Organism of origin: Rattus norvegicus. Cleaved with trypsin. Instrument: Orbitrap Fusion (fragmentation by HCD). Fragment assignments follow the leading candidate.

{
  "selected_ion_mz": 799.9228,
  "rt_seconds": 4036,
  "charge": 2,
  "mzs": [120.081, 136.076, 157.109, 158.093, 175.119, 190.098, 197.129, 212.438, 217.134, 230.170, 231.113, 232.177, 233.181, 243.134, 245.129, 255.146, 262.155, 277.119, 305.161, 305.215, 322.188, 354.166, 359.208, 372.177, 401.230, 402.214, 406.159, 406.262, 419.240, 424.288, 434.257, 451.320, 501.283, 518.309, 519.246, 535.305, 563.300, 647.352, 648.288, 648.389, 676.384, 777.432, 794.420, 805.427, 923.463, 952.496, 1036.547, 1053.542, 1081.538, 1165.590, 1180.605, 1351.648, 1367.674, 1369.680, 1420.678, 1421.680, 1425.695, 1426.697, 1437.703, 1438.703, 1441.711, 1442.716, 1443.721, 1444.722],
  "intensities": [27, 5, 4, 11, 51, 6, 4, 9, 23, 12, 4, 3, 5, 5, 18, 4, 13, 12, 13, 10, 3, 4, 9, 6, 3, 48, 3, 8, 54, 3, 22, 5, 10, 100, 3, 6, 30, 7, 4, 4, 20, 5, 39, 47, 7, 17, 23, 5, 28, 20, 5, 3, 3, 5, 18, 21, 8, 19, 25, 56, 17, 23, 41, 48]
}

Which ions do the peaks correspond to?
[(120.081, "immonium F"), (157.109, "y1-H2O"), (158.093, "y1-NH3"), (175.119, "y1"), (197.129, "VP internal"), (217.134, "PF-CO internal"), (243.134, "EL internal"), (245.129, "PF internal"), (277.119, "EF internal"), (305.161, "y2-NH3"), (305.215, "intact tag"), (322.188, "y2"), (354.166, "ELE-H2O internal"), (372.177, "ELE internal"), (401.230, "y3-H2O"), (402.214, "y3-NH3"), (406.159, "EFE internal"), (406.262, "a1"), (419.240, "y3"), (434.257, "b1"), (501.283, "y4-NH3"), (518.309, "y4"), (519.246, "ELEF internal"), (535.305, "a2"), (563.300, "b2"), (647.352, "y5"), (648.389, "a3"), (676.384, "b3"), (777.432, "a4"), (794.420, "y6"), (805.427, "b4"), (923.463, "y7"), (952.496, "b5"), (1036.547, "y8"), (1053.542, "a6"), (1081.538, "b6"), (1165.590, "y9"), (1180.605, "b7")]

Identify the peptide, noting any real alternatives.
(tmtpro)-EELEFEVPFR
Assignment confidence: firm, 99%